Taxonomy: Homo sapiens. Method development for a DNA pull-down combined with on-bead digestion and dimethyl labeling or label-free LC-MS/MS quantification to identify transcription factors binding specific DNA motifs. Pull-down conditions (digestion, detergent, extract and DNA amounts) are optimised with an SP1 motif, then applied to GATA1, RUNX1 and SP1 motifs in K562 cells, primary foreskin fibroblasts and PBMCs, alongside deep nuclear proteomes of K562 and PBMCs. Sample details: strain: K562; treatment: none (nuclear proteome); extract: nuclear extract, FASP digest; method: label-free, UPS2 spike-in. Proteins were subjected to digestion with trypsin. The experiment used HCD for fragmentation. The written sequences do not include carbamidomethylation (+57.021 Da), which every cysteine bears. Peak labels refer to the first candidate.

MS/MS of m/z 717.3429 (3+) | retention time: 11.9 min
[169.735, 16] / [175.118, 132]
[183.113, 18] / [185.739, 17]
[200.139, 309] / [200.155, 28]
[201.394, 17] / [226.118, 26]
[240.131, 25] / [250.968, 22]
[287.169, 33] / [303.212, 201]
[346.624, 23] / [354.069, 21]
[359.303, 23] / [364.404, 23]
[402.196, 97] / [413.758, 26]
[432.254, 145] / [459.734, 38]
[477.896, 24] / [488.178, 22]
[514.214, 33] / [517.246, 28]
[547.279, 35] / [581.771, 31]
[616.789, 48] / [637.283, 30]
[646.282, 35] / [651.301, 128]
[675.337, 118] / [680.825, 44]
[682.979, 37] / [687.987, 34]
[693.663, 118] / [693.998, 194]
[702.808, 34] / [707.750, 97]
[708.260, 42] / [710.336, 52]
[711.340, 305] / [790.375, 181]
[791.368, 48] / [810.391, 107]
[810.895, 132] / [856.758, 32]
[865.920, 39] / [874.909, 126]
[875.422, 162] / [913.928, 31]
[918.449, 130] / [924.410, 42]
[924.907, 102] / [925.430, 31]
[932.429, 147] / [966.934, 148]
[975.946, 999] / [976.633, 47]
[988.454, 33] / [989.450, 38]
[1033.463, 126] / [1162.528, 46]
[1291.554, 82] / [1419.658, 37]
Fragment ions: 175.118 y1 | 183.113 b2-NH3 | 200.139 b2 | 287.169 b3 | 303.212 y2 | 402.196 b4 | 432.254 y3 | 459.734 y7 2+ | 514.214 b5-NH3 | 517.246 y8 2+ | 547.279 y4 | 581.771 y9 2+ | 616.789 b11 2+ | 637.283 y10-H2O 2+ | 646.282 y10 2+ | 675.337 y5 | 680.825 b12 2+ | 693.663 y17 3+ | 693.998 y17 3+ M+1 | 710.336 y11 2+ | 711.340 parent-H2O 3+ | 790.375 y6 | 810.391 y13 2+ | 810.895 y13 2+ M+1 | 865.920 y14-H2O 2+ | 874.909 y14 2+ | 918.449 y7 | 924.410 b16 2+ | 932.429 y15 2+ | 966.934 y16-H2O 2+ | 975.946 y16 2+ | 988.454 b17 2+ | 1162.528 y9 | 1291.554 y10 | 1419.658 y11
Candidate: AKSDESIKEEDKDQDEKR - 99%
Calculated mass: 2149.0135 Da; Share of listed intensity explained: 77%; Bonds covered: 16 of 17; Protein match: DNA (cytosine-5)-methyltransferase 1 (DNMT1, P26358); Location: 187-204; Organism: Homo sapiens